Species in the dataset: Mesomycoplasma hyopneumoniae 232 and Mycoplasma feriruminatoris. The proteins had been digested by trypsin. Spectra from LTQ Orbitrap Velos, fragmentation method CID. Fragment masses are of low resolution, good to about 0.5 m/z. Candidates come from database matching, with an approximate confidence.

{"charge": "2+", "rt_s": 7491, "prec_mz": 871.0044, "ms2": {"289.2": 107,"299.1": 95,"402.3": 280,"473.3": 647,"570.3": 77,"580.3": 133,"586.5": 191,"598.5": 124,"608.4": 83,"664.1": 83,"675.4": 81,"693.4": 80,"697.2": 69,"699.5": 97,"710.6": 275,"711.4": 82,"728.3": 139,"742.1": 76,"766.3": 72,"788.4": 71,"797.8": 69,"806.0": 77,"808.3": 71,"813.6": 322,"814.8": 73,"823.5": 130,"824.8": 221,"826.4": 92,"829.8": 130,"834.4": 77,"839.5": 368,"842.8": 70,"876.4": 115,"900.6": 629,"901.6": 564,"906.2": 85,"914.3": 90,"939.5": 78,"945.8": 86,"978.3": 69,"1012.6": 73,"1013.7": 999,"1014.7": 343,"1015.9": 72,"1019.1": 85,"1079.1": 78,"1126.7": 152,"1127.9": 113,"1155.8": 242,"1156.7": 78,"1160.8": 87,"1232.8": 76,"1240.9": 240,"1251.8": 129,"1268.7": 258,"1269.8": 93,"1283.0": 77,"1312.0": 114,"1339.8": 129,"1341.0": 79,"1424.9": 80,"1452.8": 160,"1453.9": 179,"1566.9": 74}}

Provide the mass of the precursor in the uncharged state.
Subtract 1.00728 from the m/z and multiply the result by 2: 1739.994 Da.

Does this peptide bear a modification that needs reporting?
No, none.

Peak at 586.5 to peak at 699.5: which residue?
Gap of 113.0 observed, consistent with residue mass 113.1 for leucine or isoleucine (L/I).

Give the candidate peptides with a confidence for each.
  SQTIANIISNIIALNR [almost certain]

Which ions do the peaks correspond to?
mz,ion
289.2,y2 or a3
299.1,b3-18
402.3,y3
473.3,y4
586.5,y5
598.5,b6-17
699.5,y6
813.6,y7
823.5,b8-18
900.6,y8
1013.7,y9
1014.7,y9 13C
1126.7,y10
1127.9,y10 13C
1155.8,b11
1156.7,b11 13C
1240.9,y11
1251.8,b12-17
1268.7,b12
1269.8,b12 13C
1312.0,y12
1339.8,b13
1341.0,b13 13C
1424.9,y13
1452.8,b14
1453.9,b14 13C
1566.9,b15

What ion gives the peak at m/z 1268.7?
You are looking at b12 at m/z 1268.7, which corresponds to the first 12 residues (SQTIANIISNII), charge 1+.

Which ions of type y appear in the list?
y3, y4, y5, y6, y7, y8, y9, y10, y11, y12 and y13.